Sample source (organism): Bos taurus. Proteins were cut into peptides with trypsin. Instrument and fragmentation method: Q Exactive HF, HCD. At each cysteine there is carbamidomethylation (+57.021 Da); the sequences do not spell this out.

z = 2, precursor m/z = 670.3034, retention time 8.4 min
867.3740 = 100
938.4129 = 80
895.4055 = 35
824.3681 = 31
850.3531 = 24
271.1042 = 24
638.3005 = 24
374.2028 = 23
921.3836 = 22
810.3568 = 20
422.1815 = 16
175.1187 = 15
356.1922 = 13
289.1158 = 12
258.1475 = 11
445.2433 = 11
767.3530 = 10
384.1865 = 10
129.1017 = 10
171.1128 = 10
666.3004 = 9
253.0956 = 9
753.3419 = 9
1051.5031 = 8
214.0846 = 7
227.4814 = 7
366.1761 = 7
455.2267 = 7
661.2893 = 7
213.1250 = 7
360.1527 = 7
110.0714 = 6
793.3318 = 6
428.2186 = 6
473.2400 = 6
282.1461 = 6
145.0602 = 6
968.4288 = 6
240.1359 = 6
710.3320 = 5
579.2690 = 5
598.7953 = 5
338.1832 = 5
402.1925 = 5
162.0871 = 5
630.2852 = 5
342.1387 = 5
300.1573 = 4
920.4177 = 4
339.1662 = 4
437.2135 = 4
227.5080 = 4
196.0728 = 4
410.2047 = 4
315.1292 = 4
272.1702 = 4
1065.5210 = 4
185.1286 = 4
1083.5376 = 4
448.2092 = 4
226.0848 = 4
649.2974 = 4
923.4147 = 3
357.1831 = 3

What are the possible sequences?
1) GSSGLAGGSSR[Deamidated]SCR | 0.90

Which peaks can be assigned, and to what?
- 145.0602: b2
- 171.1128: int(GL)
- 175.1187: y1
- 185.1286: int(LA)
- 214.0846: b3-H2O
- 240.1359: int(SGL-H2O)
- 258.1475: int(SGL)
- 271.1042: b4-H2O
- 289.1158: b4
- 374.2028: a5
- 384.1865: b5-H2O
- 402.1925: b5
- 422.1815: y3
- 445.2433: a6
- 455.2267: b6-H2O
- 473.2400: b6
- 579.2690: y4
- 661.2893: prec-H2O^2+
- 666.3004: y5
- 753.3419: y6
- 793.3318: y7-NH3
- 810.3568: y7
- 850.3531: y8-NH3
- 867.3740: y8
- 920.4177: y9-H2O
- 921.3836: y9-NH3
- 938.4129: y9
- 1051.5031: y10